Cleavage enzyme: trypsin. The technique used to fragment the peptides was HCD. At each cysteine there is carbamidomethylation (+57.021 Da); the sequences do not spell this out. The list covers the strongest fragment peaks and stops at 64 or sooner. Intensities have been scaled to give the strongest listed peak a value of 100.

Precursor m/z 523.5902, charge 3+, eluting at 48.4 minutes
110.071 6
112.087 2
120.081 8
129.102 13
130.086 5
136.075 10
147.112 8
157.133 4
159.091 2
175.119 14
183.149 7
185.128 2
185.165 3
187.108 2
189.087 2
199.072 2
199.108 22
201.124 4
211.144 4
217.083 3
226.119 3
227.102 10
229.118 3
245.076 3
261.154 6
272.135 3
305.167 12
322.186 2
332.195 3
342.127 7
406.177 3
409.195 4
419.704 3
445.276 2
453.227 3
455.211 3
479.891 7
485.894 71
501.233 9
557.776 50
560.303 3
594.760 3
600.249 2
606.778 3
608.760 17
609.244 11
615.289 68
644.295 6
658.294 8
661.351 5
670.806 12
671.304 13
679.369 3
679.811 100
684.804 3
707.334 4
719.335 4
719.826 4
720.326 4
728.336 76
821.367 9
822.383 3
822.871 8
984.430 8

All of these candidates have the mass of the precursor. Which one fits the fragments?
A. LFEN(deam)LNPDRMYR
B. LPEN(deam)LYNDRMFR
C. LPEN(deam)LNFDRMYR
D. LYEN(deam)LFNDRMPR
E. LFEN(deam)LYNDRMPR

Answer: B
Matches (b and y ions) = 2 for A, 12 for B, 8 for C, 2 for D and 2 for E.

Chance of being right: 99%
Assignments: 679.811 is y10²⁺ | 728.336 is y11²⁺ | 485.894 is y11³⁺ | 615.289 is y9²⁺ | 557.776 is y8²⁺ | 199.108 is int. PE-CO | 175.119 is y1 | 671.304 is y10-H2O²⁺ isotope | 305.167 is y4²⁺ | 670.806 is y10-H2O²⁺ | 136.075 is Y immonium | 227.102 is int. PE | 501.233 is y7²⁺ | 821.367 is y6-NH3 | 120.081 is F immonium | 984.430 is y7-NH3 | 183.149 is a2 | 342.127 is int. PEN(deam) | 211.144 is b2 | 720.326 is y11-NH3²⁺ isotope | 201.124 is int. N(deam)L-CO | 719.826 is y11-NH3²⁺ | 707.334 is y5-NH3 | 719.335 is y11-H2O²⁺ | 245.076 is int. EN(deam) | 272.135 is int. DR | 453.227 is y3 | 419.704 is y6²⁺ | 606.778 is y9-NH3²⁺ | 217.083 is int. EN(deam)-CO | 455.211 is b4 | 229.118 is int. N(deam)L | 112.087 is R-NH3 immonium | 322.186 is y2